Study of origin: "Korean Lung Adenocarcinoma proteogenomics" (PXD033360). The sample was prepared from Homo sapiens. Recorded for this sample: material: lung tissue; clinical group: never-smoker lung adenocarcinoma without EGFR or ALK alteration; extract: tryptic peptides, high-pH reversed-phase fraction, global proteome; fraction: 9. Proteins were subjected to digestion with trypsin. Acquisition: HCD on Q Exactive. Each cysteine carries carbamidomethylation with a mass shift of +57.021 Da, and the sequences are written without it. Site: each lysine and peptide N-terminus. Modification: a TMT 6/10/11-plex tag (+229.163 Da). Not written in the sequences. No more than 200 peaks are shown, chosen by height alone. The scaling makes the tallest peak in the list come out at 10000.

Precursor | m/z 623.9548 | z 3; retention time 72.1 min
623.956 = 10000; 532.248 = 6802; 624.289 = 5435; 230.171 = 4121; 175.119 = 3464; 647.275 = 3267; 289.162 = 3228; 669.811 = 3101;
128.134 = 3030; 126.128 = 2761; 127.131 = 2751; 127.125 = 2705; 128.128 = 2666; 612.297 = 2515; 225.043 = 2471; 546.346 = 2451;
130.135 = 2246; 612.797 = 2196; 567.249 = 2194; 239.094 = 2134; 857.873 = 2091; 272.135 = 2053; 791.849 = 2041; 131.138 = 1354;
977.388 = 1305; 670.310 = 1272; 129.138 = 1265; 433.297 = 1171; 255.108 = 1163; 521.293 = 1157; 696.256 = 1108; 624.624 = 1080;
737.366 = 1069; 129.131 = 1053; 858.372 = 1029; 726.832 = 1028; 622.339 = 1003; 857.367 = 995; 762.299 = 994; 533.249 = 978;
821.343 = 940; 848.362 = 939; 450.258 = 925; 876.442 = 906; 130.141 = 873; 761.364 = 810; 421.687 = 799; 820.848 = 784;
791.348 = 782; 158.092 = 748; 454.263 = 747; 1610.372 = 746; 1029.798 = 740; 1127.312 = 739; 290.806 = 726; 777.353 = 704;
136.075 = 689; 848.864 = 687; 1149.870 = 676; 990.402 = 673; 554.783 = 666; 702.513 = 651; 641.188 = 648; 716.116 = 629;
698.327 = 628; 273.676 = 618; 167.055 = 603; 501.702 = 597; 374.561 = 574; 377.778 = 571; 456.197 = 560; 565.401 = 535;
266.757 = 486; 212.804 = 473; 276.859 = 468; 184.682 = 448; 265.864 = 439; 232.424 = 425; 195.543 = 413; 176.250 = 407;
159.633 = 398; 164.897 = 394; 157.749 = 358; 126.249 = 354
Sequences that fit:
1) YGATDRSQDDGGENR, almost certain
Mods: only the fixed ones
Formula: C71[13C]4H117N24[15N]O31
Calculated mass: 1868.8452 Da
Bond coverage: 12 of 14
Source protein: RNA-binding protein 10 (RBM10, P98175)
Location: 16-30
Protein's organism: Homo sapiens
Neutral mass: 1868.843 Da
Order taken from the database: Y1-G2, S7-Q8
Identified fragments:
- y1, 175.12
- y2, 289.16
- y5, 532.25
- y6, 647.28
- y7, 762.30
- y9, 977.39
- y10 2+, 567.25
- b2, 450.26
- b3, 521.29
- b4, 622.34
- b5, 737.37
- b8 2+, 554.78
- b9 2+, 612.30
- b10 2+, 669.81
- b11 2+, 698.33
- b12 2+, 726.83
- b13 2+, 791.35
- y1-NH3, 158.09
- y2-NH3, 272.14
- b6-NH3, 876.44
- prec 3+, 623.96
- immonium Y, 136.08
- cleaved tag, 230.17
- reporter, 126.13
- reporter, 127.13
- reporter, 127.13
- reporter, 128.13
- reporter, 128.13
- reporter, 129.13
- reporter, 129.14
- reporter, 130.14
- reporter, 130.14
- reporter, 131.14
- y5 M+1, 533.25
- b9 2+ M+1, 612.80
- prec 3+ M+1, 624.29
- prec 3+ M+2, 624.62
- b10 2+ M+1, 670.31